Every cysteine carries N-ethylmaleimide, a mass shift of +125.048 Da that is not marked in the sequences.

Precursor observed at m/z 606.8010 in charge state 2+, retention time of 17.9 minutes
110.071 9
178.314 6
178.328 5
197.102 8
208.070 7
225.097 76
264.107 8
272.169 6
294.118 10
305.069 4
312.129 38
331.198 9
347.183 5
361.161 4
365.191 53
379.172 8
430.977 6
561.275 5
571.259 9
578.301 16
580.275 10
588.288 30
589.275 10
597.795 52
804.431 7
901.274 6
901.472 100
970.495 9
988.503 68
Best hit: SHSPSSSSALPR
Estimated probability: 90%
Elemental formula: C49H81N17O19; Theoretical neutral mass: 1211.5895 Da; Precursor error: -1.7 ppm; Intensity explained: 64%; Observed mass: 1211.587 Da; Order taken from the database: S1-H2, P4-L10, P11-R12
Peak assignments:
imm H: 110.071
a(2): 197.102
b(2): 225.097
y(2): 272.169
b(3)-18: 294.118
b(3): 312.129
p-18^2: 597.795
y(9): 901.472
y(10)-18: 970.495
y(10): 988.503

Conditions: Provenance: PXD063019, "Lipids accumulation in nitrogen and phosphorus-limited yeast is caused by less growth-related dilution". Organisms in this study: Yarrowia lipolytica and Rhodotorula toruloides. Experimental condition: strain: IFO0880; material: cells; method: label-free data-dependent acquisition, Orbitrap Fusion Lumos. Enzymatic digestion was performed using trypsin. The method of fragmentation was HCD.